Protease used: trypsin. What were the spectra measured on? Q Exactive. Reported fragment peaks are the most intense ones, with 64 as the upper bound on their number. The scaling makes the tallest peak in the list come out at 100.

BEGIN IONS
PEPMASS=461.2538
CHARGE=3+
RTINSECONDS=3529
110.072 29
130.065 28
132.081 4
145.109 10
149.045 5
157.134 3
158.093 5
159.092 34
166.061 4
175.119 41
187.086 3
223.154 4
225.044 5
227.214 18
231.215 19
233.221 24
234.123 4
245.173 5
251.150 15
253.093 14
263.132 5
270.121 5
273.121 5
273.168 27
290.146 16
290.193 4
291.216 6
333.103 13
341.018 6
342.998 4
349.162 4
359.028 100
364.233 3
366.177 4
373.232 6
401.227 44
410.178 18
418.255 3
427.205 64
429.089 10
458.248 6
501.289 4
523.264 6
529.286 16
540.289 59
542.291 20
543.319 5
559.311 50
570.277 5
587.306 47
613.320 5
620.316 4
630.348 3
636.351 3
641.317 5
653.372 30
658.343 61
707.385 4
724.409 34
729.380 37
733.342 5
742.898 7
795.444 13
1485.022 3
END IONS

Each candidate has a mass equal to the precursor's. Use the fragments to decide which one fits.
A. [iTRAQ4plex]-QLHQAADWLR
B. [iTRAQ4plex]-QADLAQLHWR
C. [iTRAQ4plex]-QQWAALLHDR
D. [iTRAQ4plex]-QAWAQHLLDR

Option C, [iTRAQ4plex]-QQWAALLHDR.

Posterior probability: 99%
Assigned peaks: 110.072 (imm H) | 145.109 (tag ion) | 158.093 (y1-NH3+) | 159.092 (imm W) | 175.119 (y1+) | 223.154 (int(LH-CO)) | 245.173 (a1+) | 251.150 (int(LH)) | 253.093 (int(HD)) | 273.121 (y2-NH3+) | 273.168 (b1+) | 290.146 (y2+) | 364.233 (int(LLH)) | 366.177 (int(LHD)) | 373.232 (a2+) | 401.227 (b2+) | 410.178 (y3-NH3+) | 427.205 (y3+) | 523.264 (y4-NH3+) | 540.289 (y4+) | 559.311 (a3+) | 570.277 (b3-NH3+) | 587.306 (b3+) | 630.348 (a4+) | 636.351 (y5-NH3+) | 641.317 (b4-NH3+) | 653.372 (y5+) | 658.343 (b4+) | 707.385 (y6-NH3+) | 724.409 (y6+) | 729.380 (b5+) | 795.444 (y7+)